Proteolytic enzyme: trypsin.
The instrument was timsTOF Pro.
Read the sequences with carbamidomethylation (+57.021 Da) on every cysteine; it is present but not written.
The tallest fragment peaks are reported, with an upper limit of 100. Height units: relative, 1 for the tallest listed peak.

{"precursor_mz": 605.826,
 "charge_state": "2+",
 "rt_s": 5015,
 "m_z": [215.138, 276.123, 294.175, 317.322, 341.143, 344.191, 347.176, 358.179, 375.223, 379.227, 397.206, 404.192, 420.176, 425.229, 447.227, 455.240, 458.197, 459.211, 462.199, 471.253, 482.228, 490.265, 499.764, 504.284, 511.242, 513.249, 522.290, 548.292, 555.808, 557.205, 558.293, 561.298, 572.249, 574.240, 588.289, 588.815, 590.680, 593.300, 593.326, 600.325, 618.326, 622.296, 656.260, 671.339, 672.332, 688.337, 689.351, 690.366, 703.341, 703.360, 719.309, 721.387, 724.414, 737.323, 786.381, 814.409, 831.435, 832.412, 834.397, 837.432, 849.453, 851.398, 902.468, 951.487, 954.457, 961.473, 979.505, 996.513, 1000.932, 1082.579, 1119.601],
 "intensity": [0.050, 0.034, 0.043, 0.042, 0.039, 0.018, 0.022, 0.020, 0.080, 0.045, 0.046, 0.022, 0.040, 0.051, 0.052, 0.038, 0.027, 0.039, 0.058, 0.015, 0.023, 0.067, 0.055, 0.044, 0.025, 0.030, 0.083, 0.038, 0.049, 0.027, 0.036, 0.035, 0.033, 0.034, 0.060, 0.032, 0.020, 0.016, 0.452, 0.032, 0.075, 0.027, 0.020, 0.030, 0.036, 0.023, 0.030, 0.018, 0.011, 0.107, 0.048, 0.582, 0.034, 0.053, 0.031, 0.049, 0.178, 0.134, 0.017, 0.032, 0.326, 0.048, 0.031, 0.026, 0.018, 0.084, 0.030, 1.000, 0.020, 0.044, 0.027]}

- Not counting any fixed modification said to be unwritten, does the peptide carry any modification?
  The answer is no.

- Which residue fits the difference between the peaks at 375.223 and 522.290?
  Observed 147.067, residue mass 147.068, matched to phenylalanine (F).

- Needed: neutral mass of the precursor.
  M = (m/z − 1.00728) × 2 = 1209.637 Da.

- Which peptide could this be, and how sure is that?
  TLFQQAFDLK
Est. probability: 99%

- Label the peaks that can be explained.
    215.14 b2
  344.19 b3-H2O
  375.22 y3
  404.19 int. FQQ
  425.23 y7 2+
  462.20 int. QAFD
  490.27 b4
  504.28 y4-H2O
  522.29 y4
  593.33 y5
  618.33 b5
  671.34 b6-H2O
  672.33 b6-NH3
  689.35 b6
  721.39 y6
  831.44 y7-H2O
  832.41 y7-NH3
  849.45 y7
  996.51 y8

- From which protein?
  Iron complex outermembrane recepter protein (SAMN05444388_101451, A0A1M5GK54), residues 719 to 728 (shared; other genes: 1).

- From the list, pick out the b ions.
  b2, b4, b5 and b6.

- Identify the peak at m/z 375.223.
  The signal at m/z 375.223 corresponds to y3, namely the last 3 residues (DLK), charge 1+.

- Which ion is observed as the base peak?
  The m/z 996.513 peak is y8, meaning the last 8 residues (FQQAFDLK), charge 1+.